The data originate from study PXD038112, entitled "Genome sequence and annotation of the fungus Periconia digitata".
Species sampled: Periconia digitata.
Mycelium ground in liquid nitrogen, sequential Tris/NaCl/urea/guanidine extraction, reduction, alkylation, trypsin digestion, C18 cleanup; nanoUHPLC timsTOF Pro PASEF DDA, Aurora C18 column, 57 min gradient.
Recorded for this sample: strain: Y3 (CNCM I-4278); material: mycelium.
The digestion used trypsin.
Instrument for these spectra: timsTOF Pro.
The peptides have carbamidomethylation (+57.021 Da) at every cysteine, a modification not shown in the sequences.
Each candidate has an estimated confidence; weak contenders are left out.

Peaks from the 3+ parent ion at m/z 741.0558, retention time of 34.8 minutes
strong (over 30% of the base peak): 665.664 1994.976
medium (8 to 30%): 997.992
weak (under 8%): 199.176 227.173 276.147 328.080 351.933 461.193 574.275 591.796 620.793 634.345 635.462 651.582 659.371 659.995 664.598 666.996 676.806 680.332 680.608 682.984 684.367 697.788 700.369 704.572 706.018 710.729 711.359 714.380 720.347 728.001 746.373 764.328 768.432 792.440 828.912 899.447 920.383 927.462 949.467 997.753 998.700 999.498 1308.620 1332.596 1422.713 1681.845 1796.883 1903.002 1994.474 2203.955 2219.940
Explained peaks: 1308.62 -> y12+, 711.36 -> y13++ +L, 1681.85 -> y15+ +FI, 1796.88 -> y16+ +D, 949.47 -> y17++ +T, 1994.98 -> y18+ +P, 997.99 -> y18++, 665.66 -> y18+++, 227.17 -> b2+ +LI, 199.18 -> a2+
Shortlist:
  LIPTDFILAAQSHNPVENNK | fairly high
PTMs: none; Elemental formula: C99H157N27O31; Error: -3.7 ppm; Share of listed intensity explained: 72%; Protein match: Glucose-6-phosphate isomerase (PDIGIT_LOCUS10794, A0A9W4UKJ0); Species: Periconia digitata; Precursor neutral mass: 2220.146 Da; Stretches of unproven order: F6-I7, A9-K20